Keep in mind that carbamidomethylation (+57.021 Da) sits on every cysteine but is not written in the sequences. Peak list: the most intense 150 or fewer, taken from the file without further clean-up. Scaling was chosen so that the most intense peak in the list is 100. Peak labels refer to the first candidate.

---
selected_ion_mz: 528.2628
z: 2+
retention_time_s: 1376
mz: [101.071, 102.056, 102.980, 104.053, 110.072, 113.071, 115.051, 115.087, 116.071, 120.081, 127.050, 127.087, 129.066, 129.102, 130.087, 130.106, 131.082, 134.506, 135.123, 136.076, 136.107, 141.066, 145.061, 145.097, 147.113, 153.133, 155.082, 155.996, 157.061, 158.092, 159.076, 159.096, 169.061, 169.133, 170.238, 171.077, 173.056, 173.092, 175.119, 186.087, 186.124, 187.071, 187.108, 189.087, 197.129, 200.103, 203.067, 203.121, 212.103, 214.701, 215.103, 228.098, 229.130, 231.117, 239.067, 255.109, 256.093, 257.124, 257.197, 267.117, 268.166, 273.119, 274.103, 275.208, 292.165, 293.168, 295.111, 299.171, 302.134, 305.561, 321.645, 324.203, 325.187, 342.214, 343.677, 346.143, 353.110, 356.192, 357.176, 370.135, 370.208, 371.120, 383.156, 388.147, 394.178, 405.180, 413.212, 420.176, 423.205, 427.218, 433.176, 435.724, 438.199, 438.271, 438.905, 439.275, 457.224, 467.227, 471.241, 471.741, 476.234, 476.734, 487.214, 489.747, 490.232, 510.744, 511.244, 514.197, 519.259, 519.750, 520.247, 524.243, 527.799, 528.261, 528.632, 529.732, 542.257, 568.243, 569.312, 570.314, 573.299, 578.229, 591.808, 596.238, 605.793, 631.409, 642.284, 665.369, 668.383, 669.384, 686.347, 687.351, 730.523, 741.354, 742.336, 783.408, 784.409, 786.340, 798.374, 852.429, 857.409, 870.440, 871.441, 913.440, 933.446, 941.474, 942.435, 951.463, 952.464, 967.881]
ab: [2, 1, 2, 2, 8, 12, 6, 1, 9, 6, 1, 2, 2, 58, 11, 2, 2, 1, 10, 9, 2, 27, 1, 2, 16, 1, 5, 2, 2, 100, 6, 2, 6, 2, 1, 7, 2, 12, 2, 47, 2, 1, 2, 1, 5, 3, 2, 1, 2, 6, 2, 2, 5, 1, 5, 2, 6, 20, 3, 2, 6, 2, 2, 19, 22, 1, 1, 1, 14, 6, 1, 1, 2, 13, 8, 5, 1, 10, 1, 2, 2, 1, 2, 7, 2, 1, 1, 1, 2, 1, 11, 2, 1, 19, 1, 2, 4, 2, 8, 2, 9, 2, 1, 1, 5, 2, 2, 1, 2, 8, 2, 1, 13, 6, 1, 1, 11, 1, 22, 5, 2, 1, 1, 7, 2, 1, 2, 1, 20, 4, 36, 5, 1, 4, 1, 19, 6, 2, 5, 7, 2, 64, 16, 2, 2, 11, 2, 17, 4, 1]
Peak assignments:
ion	m/z
immonium M	104.053
y1-H2O	129.102
y1-NH3	130.087
y1-H2O 13C	130.106
int AS-CO	131.082
immonium Y	136.076
int AS-H2O	141.066
y1	147.113
a2	158.092
int AS	159.076
a2 13C	159.096
b2-NH3	169.061
b2	186.087
int DV-CO	187.108
int SD	203.067
int VM-CO	203.121
int DV	215.103
int VM	231.117
b3-H2O	255.109
b3-NH3	256.093
y2-H2O	257.197
int MY-CO	267.117
b3	273.119
int ASD	274.103
y2	275.208
int YK	292.165
int YK 13C	293.168
int MY	295.111
int SDV	302.134
int DVM	346.143
b4-H2O	370.135
b4-NH3	371.120
b4	388.147
int VMY	394.178
int MYK	423.205
int SDVM	433.176
y7^2+	435.724
y3	438.271
y3 13C	439.275
y8^2+	471.241
y8^2+ 13C	471.741
b5	487.214
precursor-H2O^2+	519.259
precursor-NH3^2+	519.750
precursor-NH3^2+ 13C	520.247
precursor^2+	528.261
y4	569.312
y4 13C	570.314
y5	668.383
y5 13C	669.384
y6	783.408
y6 13C	784.409
y7-H2O	852.429
y7	870.440
y7 13C	871.441
y8	941.474
Likeliest peptide: NASDVMYKK [99%]
Modified residues: none | Molecular formula: C45H74N12O15S | Calculated monoisotopic mass: 1054.5117 Da | Precursor error: -0.6 ppm | Explained intensity: 62% | Bond coverage: 8 of 8 | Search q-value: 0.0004 | From protein: Nebulin (Neb, A0A571BF58) | Stretches of unproven order: none

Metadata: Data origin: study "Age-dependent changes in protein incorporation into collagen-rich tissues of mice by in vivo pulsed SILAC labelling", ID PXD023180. The sample material stems from Mus musculus. Experimental condition: treatment: pulsed SILAC heavy lysine diet. Protein cleavage by trypsin. Spectra were acquired by HCD fragmentation.